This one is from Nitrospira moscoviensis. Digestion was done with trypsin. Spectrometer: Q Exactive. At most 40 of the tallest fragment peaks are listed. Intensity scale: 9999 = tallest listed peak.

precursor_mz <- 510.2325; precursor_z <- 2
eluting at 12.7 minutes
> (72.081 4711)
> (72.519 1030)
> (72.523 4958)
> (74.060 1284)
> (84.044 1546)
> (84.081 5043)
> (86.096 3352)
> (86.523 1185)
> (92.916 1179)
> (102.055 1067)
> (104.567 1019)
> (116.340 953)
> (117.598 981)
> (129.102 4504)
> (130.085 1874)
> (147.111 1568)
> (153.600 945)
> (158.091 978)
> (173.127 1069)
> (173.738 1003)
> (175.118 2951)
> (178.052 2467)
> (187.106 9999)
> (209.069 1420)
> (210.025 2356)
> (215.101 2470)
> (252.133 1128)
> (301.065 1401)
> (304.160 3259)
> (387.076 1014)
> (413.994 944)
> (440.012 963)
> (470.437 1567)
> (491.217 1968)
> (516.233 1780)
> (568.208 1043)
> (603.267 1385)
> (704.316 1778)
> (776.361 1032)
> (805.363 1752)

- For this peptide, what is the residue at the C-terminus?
  Residue: arginine (R).

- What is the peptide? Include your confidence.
  DVTTSPDER
Estimated probability: 99%
Could also be: nothing close

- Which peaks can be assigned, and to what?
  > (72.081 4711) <immonium V>
> (72.519 1030) <?>
> (72.523 4958) <?>
> (74.060 1284) <immonium T>
> (84.044 1546) <immonium E-18>
> (84.081 5043) <?>
> (86.096 3352) <?>
> (86.523 1185) <?>
> (92.916 1179) <?>
> (102.055 1067) <immonium E>
> (104.567 1019) <?>
> (116.340 953) <?>
> (117.598 981) <?>
> (129.102 4504) <?>
> (130.085 1874) <?>
> (147.111 1568) <?>
> (153.600 945) <?>
> (158.091 978) <y1-17>
> (173.127 1069) <?>
> (173.738 1003) <?>
> (175.118 2951) <y1>
> (178.052 2467) <?>
> (187.106 9999) <a2>
> (209.069 1420) <?>
> (210.025 2356) <?>
> (215.101 2470) <b2>
> (252.133 1128) <?>
> (301.065 1401) <?>
> (304.160 3259) <y2>
> (387.076 1014) <?>
> (413.994 944) <?>
> (440.012 963) <?>
> (470.437 1567) <?>
> (491.217 1968) <?>
> (516.233 1780) <y4>
> (568.208 1043) <?>
> (603.267 1385) <y5>
> (704.316 1778) <y6>
> (776.361 1032) <?>
> (805.363 1752) <y7>

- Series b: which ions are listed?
  b2.

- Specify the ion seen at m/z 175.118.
  m/z 175.118 is y1: the last residue (R), charge 1+.

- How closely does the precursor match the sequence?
  Calculated m/z 510.2356 implies an error of -6.1 ppm.

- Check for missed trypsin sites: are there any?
  No missed cleavages.